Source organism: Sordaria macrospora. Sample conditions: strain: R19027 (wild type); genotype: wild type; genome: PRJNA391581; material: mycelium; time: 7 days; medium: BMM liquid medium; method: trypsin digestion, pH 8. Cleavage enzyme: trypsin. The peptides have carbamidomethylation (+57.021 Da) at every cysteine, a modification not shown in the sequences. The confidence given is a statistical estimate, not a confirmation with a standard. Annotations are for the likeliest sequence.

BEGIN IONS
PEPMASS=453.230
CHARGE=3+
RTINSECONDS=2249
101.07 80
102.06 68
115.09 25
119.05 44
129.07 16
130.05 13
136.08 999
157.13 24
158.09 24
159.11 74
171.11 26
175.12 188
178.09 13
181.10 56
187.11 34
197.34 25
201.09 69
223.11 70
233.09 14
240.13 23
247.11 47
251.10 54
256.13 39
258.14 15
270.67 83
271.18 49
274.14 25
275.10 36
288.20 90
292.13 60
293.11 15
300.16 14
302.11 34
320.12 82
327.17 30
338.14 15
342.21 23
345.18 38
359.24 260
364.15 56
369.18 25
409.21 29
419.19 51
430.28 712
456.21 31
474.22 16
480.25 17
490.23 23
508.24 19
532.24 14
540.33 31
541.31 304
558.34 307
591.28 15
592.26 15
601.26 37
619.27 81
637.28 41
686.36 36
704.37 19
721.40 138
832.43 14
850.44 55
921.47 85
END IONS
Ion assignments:
102.06,immonium E
136.08,immonium Y
158.09,y1-NH3
159.11,int SV-CO
171.11,int VA
175.12,y1
187.11,int SV
201.09,int AE
223.11,a2
233.09,b2-H2O
240.13,int SVA-H2O
251.10,b2
256.13,int SSV-H2O
258.14,int SVA
271.18,y2-NH3
274.14,int SSV
275.10,int EY-H2O
288.20,y2
292.13,int YQ
293.11,int EY
300.16,int VAE
320.12,b3-H2O
338.14,b3
342.21,y3-NH3
345.18,int SSVA
359.24,y3
364.15,int AEY
419.19,b4-H2O
430.28,y4
480.25,a5
490.23,b5-H2O
508.24,b5
541.31,y5-NH3
558.34,y5
619.27,b6-H2O
637.28,b6
704.37,y6-NH3
721.40,y6
832.43,y7-H2O
850.44,y7
921.47,y8
Top hit: YSSVAEYQAAIR
Confidence in the match: confident
PTMs: none; Chemical formula: C60H92N16O20; Share of listed intensity explained: 85%; Cleavages seen: 10 of 11; Source protein: tyrosinase (SMACR_01459, A0A8S8ZTB1); Neutral mass: 1356.668 Da; Stretches of unproven order: Y1-S2